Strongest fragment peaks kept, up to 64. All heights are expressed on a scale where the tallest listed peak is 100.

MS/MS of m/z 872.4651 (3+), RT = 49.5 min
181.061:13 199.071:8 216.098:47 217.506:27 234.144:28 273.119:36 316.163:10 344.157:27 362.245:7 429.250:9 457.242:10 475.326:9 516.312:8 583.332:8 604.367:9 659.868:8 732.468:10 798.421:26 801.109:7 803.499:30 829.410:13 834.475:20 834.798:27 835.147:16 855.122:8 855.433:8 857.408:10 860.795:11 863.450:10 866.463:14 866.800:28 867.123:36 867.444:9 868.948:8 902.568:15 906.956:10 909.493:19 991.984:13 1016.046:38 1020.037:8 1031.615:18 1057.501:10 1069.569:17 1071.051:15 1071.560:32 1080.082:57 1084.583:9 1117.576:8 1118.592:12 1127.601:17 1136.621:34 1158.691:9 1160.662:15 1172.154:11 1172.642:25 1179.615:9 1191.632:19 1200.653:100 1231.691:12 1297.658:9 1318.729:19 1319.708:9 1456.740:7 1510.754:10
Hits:
#1 SQGAIQGRPPYAASAEEVAKELKSK (99%)
PTMs: none
Precursor error: +0.8 ppm
Explained intensity: 69%
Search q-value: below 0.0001
From protein: Constitutive coactivator of PPAR-gamma-like protein 1 (FAM120A, Q6A0A9)
Location: 1008-1032
Taxon: Mus musculus
Precursor neutral mass: 2614.373 Da
Order not shown by the fragments: S1-Q2, G7-R8, P9-A13, S24-K25
Peak annotations:
b2-NH3: 199.071
b2: 216.098
y2: 234.144
b3: 273.119
a4: 316.163
b4: 344.157
y3: 362.245
a5: 429.250
b5: 457.242
y4: 475.326
y9²⁺: 516.312
y5: 604.367
y12²⁺: 659.868
y6: 732.468
b8: 798.421
y7: 803.499
b17²⁺: 857.408
p-H2O³⁺: 866.463
p-NH3³⁺: 866.800
y8: 902.568
b18²⁺: 906.956
y17²⁺: 909.493
y19²⁺: 1016.046
y9: 1031.615
b21²⁺: 1071.051
y20-NH3²⁺: 1071.560
y20²⁺: 1080.082
b22-H2O²⁺: 1118.592
y21-H2O²⁺: 1127.601
y21²⁺: 1136.621
y10: 1160.662
y22²⁺: 1172.154
b23²⁺: 1191.632
y23²⁺: 1200.653
y11: 1231.691
b13: 1297.658
y12: 1318.729

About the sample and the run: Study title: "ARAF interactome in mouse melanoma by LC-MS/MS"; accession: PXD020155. The sample comes from Mus musculus. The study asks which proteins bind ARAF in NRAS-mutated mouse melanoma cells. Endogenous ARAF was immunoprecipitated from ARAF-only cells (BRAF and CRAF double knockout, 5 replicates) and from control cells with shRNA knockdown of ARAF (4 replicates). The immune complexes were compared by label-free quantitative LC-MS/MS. Recorded for this sample: strain: NRAS-mutated mouse melanoma cells; material: cultured melanoma cells; medium: HAM F-12 with 10% fetal bovine serum; extract: anti-ARAF immunoprecipitation, on-bead tryptic digest. The digestion used trypsin. Recorded with HCD fragmentation (instrument: Q Exactive HF-X).